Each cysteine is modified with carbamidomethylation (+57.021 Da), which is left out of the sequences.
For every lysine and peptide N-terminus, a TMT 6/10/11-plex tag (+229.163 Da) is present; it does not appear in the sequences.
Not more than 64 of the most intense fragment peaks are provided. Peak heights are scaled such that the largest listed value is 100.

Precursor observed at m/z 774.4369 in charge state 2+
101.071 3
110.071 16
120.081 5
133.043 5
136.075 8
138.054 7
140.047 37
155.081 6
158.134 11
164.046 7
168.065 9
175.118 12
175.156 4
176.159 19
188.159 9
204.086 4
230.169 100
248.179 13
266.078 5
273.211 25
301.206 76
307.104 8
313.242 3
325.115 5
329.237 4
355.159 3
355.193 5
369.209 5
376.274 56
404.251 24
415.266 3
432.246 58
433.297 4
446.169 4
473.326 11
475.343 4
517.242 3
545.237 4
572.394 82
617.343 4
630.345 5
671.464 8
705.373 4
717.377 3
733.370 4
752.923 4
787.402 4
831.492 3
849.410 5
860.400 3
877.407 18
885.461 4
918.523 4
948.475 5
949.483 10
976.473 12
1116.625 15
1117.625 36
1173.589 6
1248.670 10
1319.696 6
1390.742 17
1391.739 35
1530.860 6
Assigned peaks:
y1 +K	376.274
y2 +V	475.343
y3 +P	572.394
y4 +V	671.464
y5 +C	831.492
y6 +S	918.523
y8 +PT	1116.625
b1 +A	301.206
b2 +M	432.246
b4 +PT	630.345
b5 +S	717.377
b6 +C	877.407
b7 +V	976.473
a1	273.211
a2	404.251
a6	849.410
a7	948.475
int. PTSC	446.169
int. PTSCV	545.237
imm C(cam)	133.043
cleaved tag	230.169
Shortlist:
* AMPTSCVPVK (confident)
Modifications: only the fixed ones
Chemical formula: C62[13C]8H120N14[15N]2O18S2
Calculated mass: 1546.8617 Da
Mass error: -1.6 ppm
Matched intensity: 57%
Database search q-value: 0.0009
Observed mass: 1546.859 Da
Specificity: one end was not made by the enzyme
Residues the ladder does not order: P3-T4

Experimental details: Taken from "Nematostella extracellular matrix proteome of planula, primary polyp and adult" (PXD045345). Sample species: Nematostella vectensis. Recorded for this sample: material: decellularized mesoglea (extracellular matrix). The proteins had been digested by trypsin. Data acquired on Q Exactive.